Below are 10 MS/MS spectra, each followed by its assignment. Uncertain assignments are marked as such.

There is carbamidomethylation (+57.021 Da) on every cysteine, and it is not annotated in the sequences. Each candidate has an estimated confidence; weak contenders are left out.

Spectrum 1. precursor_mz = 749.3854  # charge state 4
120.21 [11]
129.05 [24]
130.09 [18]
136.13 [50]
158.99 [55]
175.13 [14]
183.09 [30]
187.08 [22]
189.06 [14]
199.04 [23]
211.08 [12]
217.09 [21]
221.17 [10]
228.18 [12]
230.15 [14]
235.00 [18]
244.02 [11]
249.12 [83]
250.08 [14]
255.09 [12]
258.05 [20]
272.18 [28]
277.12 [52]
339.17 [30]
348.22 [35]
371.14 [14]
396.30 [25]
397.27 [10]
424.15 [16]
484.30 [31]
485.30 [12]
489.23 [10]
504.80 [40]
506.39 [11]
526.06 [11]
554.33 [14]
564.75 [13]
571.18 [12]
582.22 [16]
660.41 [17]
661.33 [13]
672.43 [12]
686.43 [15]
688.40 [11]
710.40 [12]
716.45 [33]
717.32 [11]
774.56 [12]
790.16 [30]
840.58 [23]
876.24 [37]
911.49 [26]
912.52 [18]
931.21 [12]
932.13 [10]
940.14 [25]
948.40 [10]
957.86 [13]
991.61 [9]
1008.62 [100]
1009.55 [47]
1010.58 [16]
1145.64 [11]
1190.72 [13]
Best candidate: IFDEAKTAQEKDCLITPHVSHLSTPR at M+1, probability 0.80; or ESMPYTNAVIHEVQRM[Oxidation]GNIIPLNVPR, probability 0.10
The fragments do not clearly separate these candidates.
Interpreted peaks, assuming the first:
y(1)	175.13
y(3) 2+	187.08
y(2)	272.18
a(3)	348.22
y(6)	710.40
b(8)	876.24
y(16) 2+	931.21
y(20) 2+	1145.64

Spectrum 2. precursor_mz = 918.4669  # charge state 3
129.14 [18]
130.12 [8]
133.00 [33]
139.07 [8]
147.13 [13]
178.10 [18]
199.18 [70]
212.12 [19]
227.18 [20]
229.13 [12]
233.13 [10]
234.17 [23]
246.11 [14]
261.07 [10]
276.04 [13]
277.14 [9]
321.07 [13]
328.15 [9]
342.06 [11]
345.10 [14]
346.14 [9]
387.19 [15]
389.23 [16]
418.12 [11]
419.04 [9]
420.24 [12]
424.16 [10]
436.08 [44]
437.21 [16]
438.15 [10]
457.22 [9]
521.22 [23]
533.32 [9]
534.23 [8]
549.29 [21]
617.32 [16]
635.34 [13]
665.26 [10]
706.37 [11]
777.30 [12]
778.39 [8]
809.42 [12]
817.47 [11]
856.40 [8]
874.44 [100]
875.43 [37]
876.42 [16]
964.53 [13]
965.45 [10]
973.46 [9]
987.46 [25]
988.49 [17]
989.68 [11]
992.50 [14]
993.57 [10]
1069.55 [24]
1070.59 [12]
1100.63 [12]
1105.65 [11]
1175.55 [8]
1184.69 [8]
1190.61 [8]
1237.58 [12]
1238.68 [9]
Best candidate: none found

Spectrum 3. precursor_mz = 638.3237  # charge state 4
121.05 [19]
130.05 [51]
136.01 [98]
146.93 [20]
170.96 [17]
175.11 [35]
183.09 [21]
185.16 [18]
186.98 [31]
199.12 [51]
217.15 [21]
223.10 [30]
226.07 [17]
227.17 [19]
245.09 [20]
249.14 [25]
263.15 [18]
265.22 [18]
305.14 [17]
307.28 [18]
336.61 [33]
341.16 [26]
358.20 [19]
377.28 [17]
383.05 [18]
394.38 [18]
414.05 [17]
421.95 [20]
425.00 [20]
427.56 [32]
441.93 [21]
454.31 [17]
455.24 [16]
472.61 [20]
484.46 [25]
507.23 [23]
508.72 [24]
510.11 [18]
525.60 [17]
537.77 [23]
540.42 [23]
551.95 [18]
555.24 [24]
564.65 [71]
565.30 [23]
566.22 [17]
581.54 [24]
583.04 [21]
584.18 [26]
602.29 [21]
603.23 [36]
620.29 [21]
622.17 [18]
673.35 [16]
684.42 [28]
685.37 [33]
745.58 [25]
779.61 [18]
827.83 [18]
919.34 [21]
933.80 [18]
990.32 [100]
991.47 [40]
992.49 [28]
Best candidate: TPQDLEIVYSYLHGMEALSNLR at M+1, probability 0.99
Modifications: none
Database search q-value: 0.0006
Protein match: Rap guanine nucleotide exchange factor 2 (Rapgef2, A0ABK0LJJ5)
Location: 21-42
Residues the ladder does not order: T1-P2, Q3-L5, I7-H13, G14-E16, S19-L21
Interpreted peaks:
Imm-Y	136.01
y(1)	175.11
b(2)	199.12
y(4) 2+	245.09
b(5)	555.24
y(5)	602.29
y(6)	673.35
b(6)	684.42
y(16) 2+	933.80
y(9)	990.32
y(9) isotope	991.47

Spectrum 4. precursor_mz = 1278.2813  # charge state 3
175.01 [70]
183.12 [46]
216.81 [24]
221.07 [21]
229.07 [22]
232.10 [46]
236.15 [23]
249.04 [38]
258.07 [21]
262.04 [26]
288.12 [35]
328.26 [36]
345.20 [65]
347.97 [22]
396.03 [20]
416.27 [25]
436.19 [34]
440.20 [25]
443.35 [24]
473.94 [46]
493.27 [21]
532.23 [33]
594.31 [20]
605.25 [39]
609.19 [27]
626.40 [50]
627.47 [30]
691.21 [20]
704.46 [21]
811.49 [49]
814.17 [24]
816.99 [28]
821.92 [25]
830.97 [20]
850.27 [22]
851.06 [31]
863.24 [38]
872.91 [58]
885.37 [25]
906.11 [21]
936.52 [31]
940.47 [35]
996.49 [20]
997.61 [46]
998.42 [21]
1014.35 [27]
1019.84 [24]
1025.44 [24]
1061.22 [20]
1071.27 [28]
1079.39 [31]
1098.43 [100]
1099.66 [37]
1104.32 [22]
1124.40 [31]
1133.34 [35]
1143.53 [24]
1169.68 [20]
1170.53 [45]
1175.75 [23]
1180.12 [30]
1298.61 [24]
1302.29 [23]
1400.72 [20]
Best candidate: TFTPIPCSEFAASIDPTEVGPQSTEATGEGQPLALGR at M+1, probability 0.55; or TFTPIPCSEFAASIDPTEVGPQ[Deamidated]STEATGEGQPLALGR, probability 0.35
The extra dalton could be deamidation or an isotope peak.
Interpreted peaks, assuming the first:
y(1)	175.01
a(2)	221.07
y(2)	232.10
b(2)	249.04
y(3)	345.20
y(4)	416.27
y(6)	626.40
y(8)	811.49
y(18) 2+	885.37
y(9)	940.47
y(10)	997.61
y(10) isotope	998.42
b(20) 2+	1061.22
y(11) or y(22) 2+	1098.43
y(12)	1169.68
y(13)	1298.61

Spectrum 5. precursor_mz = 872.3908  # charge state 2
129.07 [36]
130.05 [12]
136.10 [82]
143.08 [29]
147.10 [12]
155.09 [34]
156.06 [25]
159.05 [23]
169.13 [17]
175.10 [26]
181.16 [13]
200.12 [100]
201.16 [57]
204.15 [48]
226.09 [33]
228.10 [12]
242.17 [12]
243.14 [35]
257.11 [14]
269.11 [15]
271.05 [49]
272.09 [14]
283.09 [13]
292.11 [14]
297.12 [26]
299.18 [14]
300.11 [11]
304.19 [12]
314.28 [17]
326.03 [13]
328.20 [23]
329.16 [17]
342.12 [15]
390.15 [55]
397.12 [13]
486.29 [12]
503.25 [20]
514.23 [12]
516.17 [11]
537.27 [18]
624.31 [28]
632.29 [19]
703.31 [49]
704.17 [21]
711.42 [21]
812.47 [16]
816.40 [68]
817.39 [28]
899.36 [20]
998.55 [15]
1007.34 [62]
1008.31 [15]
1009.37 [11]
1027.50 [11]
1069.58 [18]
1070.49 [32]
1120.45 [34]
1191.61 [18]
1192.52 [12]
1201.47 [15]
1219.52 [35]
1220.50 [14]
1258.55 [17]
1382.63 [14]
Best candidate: AAGAAGSGMGNSTSSFWGK, probability 0.99
Modifications: none
Protein match: Glutaredoxin-2, mitochondrial (Glrx2, Q6AXW1)
Location: 26-44
Residues the ladder does not order: G6-S7, G10-N11
Interpreted peaks:
y(1)-H2O	129.07
b(2)	143.08
y(1)	147.10
Imm-W	159.05
b(3)	200.12
y(2)	204.15
a(4)	243.14
b(4)	271.05
a(5)	314.28
b(5)	342.12
y(3)	390.15
b(7)	486.29
y(4)	537.27
y(5)	624.31
y(6)	711.42
y(7)	812.47
y(8)	899.36
y(10)	1070.49
b(14)	1120.45
y(11)	1201.47
y(12)	1258.55

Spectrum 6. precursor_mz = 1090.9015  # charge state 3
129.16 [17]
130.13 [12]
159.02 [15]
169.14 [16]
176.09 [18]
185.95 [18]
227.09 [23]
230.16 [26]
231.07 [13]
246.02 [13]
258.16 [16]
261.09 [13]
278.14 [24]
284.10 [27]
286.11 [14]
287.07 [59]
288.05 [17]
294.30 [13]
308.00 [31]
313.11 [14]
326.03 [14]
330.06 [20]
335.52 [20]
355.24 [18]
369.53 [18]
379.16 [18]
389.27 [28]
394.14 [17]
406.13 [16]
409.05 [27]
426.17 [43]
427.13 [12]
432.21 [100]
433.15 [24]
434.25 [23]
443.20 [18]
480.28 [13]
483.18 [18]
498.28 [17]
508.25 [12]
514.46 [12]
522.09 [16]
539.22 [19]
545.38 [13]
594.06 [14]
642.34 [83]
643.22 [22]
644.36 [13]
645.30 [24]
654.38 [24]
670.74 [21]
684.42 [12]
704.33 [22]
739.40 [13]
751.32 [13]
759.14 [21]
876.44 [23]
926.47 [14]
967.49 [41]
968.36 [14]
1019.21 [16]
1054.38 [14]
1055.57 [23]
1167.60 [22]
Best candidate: TGQFCLPVSLEKPPQAYSVLSPEVPLPGMK at M+1, probability 0.85
Modifications: only the fixed ones
Residues the ladder does not order: T1-G2, F4-A16, Y17-V19, L20-S21, P22-V24, P27-G28, M29-K30
Interpreted peaks:
b(2)	159.02
y(2)-NH3	261.09
y(2)	278.14
b(3)	287.07
y(4)	432.21
y(4) isotope	433.15
y(5)	545.38
y(6)	642.34
y(6) isotope	643.22
y(14) 2+	759.14
y(9)	967.49
y(9) isotope	968.36
y(11)	1167.60

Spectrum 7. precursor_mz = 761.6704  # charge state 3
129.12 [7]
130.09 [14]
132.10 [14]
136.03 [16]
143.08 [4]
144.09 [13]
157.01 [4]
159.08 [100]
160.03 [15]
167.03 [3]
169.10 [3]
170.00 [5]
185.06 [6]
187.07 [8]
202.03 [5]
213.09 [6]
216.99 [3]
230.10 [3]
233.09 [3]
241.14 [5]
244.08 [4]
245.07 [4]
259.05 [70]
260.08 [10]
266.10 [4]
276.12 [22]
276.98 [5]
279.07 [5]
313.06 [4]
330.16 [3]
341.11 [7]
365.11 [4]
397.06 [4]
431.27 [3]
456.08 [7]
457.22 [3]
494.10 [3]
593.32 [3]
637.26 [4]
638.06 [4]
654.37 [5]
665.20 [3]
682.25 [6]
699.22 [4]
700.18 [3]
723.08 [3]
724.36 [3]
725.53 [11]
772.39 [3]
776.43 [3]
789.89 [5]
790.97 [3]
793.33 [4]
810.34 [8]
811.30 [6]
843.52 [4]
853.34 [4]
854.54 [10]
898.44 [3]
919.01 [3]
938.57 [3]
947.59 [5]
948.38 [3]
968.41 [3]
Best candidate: SNQTNHKPSPDQDEEEGIWA at M+1, probability 0.99
Modifications: none
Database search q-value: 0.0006
Protein match: ELKS/Rab6-interacting/CAST family member 1 (Erc1, Q811U3)
Location: 929-948
Residues the ladder does not order: S1-N2, N5-H6, P8-D13, G17-I18, W19-A20
Interpreted peaks:
Imm-W	159.08
b(2)-NH3	185.06
b(2)	202.03
y(2)-NH3	259.05
y(2)	276.12
b(3)	330.16
b(4)	431.27
b(6)	682.25
b(13) 2+	725.53
b(14) 2+	789.89
b(7)-NH3	793.33
b(7)	810.34
b(15) 2+	854.54
b(16) 2+	919.01

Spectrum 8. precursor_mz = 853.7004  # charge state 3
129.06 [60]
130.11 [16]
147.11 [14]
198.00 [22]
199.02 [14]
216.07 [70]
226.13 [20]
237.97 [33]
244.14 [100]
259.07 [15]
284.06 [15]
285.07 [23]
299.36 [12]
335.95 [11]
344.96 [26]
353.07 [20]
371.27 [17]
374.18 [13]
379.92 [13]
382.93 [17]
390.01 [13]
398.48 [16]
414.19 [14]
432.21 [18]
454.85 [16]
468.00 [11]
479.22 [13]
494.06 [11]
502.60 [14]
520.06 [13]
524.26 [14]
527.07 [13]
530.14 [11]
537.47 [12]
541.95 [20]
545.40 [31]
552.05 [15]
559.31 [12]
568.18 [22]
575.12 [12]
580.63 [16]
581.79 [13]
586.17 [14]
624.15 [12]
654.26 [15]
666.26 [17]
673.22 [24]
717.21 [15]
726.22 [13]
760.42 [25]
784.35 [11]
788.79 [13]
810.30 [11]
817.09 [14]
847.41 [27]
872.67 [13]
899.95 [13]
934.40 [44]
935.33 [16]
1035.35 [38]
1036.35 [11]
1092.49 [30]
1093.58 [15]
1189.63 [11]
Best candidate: SKS[Phospho]PADSGNDQDANGTSSSQLSTPK, probability 0.95
Modifications: phosphorylation on S3
Protein match: Neuronal migration protein doublecortin (Dcx, Q9ESI7)
Location: 304-328
Residues the ladder does not order: S1-K2, P4-D6, S7-G8, N9-D10, Q11-N14
Interpreted peaks:
y(1)-H2O	129.06
y(1)	147.11
b(2)-H2O	198.00
b(2)	216.07
y(2)-H2O	226.13
y(2)	244.14
b(3)-H3PO4 or b(6)-H3PO4 2+	285.07
y(3)	344.96
b(3)	382.93
y(4)	432.21
b(10) 2+	520.06
y(5)	545.40
b(6)-H3PO4	568.18
b(6)	666.26
y(6)	673.22
y(7)	760.42
b(8)	810.30
y(8)	847.41
y(9)	934.40
y(9) isotope	935.33
y(10)	1035.35
y(10) isotope	1036.35
y(11)	1092.49
y(11) isotope	1093.58

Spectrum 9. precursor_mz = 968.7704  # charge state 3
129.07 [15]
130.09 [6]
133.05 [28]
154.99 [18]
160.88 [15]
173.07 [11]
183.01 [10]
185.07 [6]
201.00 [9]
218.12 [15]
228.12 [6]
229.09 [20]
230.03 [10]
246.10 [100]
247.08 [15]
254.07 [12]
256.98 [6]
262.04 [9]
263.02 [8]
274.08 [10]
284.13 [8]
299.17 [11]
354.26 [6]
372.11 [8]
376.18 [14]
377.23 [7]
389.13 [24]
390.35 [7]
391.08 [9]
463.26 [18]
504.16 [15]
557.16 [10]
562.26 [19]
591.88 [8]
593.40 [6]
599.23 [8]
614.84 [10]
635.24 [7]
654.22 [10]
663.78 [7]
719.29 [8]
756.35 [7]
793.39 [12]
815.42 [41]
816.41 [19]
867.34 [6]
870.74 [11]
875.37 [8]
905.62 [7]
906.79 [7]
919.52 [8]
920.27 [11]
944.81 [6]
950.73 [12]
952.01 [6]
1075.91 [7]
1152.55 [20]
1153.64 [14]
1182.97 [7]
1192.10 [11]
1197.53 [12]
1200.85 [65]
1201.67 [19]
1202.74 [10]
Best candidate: CLDDPPTEIREEEDEMEPGVVSGTAK at M+1, probability 0.90
Modifications: only the fixed ones
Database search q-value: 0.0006
Protein match: Phosphatidylinositol 4-kinase beta (Pi4kb, O08561)
Location: 89-114
Residues the ladder does not order: C1-L2, P5-R10, E12-E17, P18-V20, G23-T24, A25-K26
Interpreted peaks:
y(1)-H2O	129.07
a(1)	133.05
y(2)	218.12
a(2)	246.10
b(2)	274.08
b(3)-NH3	372.11
y(4)	376.18
b(3)	389.13
y(5)	463.26
b(4)	504.16
y(6)	562.26
b(10) 2+	599.23
b(11) 2+	663.78
y(9)	815.42
y(9) isotope	816.41
b(10)	1197.53
y(22) 2+	1200.85

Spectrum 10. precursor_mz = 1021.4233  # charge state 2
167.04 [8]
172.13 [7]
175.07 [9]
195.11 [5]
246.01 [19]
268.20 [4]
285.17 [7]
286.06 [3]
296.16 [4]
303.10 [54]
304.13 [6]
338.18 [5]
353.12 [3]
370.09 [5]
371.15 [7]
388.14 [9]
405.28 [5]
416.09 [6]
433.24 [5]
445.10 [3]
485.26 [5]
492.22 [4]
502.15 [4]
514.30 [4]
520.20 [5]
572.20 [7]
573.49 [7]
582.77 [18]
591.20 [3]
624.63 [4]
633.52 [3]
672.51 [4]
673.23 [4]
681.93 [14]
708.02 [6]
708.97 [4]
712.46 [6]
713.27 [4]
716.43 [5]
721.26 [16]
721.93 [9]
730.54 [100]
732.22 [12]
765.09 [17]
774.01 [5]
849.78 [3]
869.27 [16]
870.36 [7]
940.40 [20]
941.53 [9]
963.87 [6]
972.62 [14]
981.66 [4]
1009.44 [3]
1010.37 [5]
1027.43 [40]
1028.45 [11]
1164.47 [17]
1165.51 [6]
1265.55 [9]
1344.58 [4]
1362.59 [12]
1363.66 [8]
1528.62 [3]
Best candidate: MNGLPS[Phospho]PTHSAHCSFYR, probability 0.99
Modifications: phosphorylation on S6
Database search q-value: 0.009
Protein match: Neuronal migration protein doublecortin (Dcx, Q9ESI7)
Location: 23-39
Residues the ladder does not order: M1-N2, P5-S6, S14-F15
Interpreted peaks:
y(1)	175.07
b(2)	246.01
b(3)-H2O	285.17
b(3)	303.10
y(2)	338.18
a(4)	388.14
b(4)	416.09
y(8) 2+	514.30
y(4)	572.20
y(9) 2+	582.77
y(11) 2+	681.93
y(12)-H3PO4 2+	716.43
b(14)-H3PO4 2+	730.54
y(5)	732.22
y(13)-H3PO4 2+ or y(12) 2+	765.09
y(6)	869.27
y(7)	940.40
y(7) isotope	941.53
parent-H3PO4 2+	972.62
y(8)-H2O	1009.44
y(8)-NH3	1010.37
y(8)	1027.43
y(8) isotope	1028.45
y(9)	1164.47
y(9) isotope	1165.51
y(10)	1265.55
y(11)-H2O	1344.58
y(11)	1362.59
y(11) isotope	1363.66
y(13)-H3PO4	1528.62

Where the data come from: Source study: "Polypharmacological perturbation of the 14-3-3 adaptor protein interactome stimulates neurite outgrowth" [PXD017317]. In terms of species, the sample is from Rattus norvegicus. E18 rat cortical neurons (7 DIV) lysed; GST-14-3-3ε WT or K49E pull-down with FC-A, FC-NCPC or ethanol; acid elution, tryptic digestion, StageTip desalting; nanoLC Orbitrap Fusion DDA, HCD, ion-trap MS2. For digestion, trypsin was used. Instrument | Orbitrap Fusion. Fragment m/z values are accurate only to about 0.5.